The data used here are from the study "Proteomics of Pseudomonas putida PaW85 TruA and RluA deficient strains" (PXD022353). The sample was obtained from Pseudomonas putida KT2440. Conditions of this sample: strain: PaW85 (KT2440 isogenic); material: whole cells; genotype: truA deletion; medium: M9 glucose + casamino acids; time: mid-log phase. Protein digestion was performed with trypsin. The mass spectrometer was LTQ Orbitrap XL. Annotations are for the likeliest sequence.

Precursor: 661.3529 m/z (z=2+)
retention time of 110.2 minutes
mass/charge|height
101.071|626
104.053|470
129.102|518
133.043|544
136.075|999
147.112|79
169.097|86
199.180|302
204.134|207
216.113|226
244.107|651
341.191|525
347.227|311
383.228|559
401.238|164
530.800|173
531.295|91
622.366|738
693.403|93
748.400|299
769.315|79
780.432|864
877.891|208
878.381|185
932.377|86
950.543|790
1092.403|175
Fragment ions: 147.112 -> y1 +K | 204.134 -> y2 +G | 341.191 -> y3 +H | 622.366 -> y6 +PAI | 693.403 -> y7 +A | 780.432 -> y8 +S | 950.543 -> y10 +GL | 244.107 -> b2 +GW | 129.102 -> y1-H2O | 530.800 -> y11-H2O^2 | 216.113 -> a2 | 169.097 -> int AP | 101.071 -> Imm-Q
First choice: GWQGLSAPAIHGK (near certain)
Bonds covered: 8 of 12 | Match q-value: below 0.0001 | Observed mass: 1320.691 Da